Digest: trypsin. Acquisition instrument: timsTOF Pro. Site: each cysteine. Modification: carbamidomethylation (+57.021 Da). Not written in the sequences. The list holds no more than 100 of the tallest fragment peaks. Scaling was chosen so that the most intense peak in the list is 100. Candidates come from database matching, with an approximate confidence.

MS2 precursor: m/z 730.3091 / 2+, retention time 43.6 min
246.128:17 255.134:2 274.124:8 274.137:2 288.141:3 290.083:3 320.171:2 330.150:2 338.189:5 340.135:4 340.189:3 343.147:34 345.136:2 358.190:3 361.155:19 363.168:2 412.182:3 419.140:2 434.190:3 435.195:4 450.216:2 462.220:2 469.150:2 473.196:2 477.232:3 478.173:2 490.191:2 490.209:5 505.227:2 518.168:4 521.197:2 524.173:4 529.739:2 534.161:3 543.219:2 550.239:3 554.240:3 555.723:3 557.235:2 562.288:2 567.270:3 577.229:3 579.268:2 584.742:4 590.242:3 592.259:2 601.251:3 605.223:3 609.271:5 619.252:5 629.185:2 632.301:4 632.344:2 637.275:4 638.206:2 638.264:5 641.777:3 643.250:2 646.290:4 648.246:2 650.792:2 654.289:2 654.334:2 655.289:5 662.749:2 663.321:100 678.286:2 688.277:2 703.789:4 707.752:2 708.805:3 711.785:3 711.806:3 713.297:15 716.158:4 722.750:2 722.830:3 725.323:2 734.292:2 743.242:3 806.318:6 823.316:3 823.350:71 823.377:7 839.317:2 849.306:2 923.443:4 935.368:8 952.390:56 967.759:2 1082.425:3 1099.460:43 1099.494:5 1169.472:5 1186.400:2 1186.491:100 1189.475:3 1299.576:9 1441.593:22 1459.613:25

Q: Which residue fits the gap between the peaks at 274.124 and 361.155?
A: A gap of 87.031 fits serine (S), residue mass 87.032.

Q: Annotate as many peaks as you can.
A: 1186.491 -> y_9, 663.321 -> y_5, 823.350 -> y_6, 952.390 -> y_7, 1099.460 -> y_8, 343.147 -> b_3-H2O, 1459.613 -> precursor, 361.155 -> b_3, 246.128 -> a_2, 1299.576 -> y_10, 935.368 -> y_7-NH3, 274.124 -> b_2, 806.318 -> y_6-NH3, 609.271 -> a_5, 490.209 -> b_4-H2O, 619.252 -> b_5-H2O, 1169.472 -> y_9-NH3, 646.290 -> y_5-NH3, 435.195 -> y_3-NH3, 637.275 -> b_5, 584.742 -> y_9-H2O 2+, 412.182 -> y_6 2+, 550.239 -> y_8 2+, 477.232 -> int. LSFE, 1082.425 -> y_8-NH3, 290.083 -> int. EC, 641.777 -> y_10-NH3 2+, 320.171 -> y_2-H2O

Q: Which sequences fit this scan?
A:
- CLSFECPNNYR	99%

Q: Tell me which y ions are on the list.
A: y5, y6, y7, y8, y9 and y10.